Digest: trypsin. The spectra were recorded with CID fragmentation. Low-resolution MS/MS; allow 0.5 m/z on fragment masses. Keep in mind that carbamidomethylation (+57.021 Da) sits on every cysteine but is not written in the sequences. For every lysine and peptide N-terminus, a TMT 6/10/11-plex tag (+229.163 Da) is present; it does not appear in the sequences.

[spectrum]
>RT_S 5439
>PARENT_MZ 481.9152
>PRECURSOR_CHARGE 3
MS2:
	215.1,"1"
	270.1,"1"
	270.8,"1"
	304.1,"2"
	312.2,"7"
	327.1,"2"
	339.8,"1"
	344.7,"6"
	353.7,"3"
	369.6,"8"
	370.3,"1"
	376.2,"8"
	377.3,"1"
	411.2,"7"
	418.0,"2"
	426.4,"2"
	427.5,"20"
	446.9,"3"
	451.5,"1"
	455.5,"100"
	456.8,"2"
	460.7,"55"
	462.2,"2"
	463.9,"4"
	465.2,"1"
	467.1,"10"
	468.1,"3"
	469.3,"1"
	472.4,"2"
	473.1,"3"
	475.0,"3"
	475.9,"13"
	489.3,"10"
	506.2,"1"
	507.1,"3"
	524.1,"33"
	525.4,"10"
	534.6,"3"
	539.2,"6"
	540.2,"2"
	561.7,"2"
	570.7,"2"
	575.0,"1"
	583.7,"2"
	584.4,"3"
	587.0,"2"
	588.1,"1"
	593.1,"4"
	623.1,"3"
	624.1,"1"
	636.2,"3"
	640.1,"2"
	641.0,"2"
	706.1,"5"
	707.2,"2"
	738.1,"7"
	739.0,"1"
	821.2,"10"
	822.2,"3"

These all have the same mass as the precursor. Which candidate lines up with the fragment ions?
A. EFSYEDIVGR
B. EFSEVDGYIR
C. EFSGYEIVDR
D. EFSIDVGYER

The answer is D.

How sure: 99%
Fragment assignments: 304.1 [y2] | 369.6 [y6^2] | 460.7 [b6^2] | 467.1 [y3] | 468.1 [y3 13C] | 475.9 [parent-H2O^3] | 489.3 [b7^2] | 524.1 [y4] | 593.1 [b3] | 623.1 [y5] | 624.1 [y5 13C] | 706.1 [b4] | 707.2 [b4 13C] | 738.1 [y6] | 739.0 [y6 13C] | 821.2 [b5] | 822.2 [b5 13C]